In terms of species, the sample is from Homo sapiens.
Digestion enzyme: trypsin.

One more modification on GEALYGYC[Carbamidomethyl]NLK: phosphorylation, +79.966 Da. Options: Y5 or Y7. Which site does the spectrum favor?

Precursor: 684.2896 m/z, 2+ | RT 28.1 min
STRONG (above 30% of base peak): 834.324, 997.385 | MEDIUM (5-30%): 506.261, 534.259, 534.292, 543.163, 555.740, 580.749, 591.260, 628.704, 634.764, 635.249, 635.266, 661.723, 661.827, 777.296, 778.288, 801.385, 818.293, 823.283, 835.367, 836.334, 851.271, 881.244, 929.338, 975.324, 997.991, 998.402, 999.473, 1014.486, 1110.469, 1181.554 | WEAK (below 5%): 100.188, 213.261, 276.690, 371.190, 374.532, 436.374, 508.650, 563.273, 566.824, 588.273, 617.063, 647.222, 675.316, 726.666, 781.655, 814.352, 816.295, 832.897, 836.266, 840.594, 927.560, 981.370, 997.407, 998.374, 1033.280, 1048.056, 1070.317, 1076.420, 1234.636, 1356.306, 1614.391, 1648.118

ion(s): b5 at 534.259, y5 at 777.296 and y6 at 834.324 | fits: Y7 | does not fit: Y5. The modification is located at Y7, i.e. GEALYGY[Phospho]C[Carbamidomethyl]NLK.

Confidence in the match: 99%
Peak annotations: y5 = 777.296, y6 = 834.324, y7 = 997.385, y8 = 1110.469, y8^2 = 555.740, y9^2 = 591.260, b4 = 371.190, b5 = 534.259, b7-H2O = 816.295, a5 = 506.261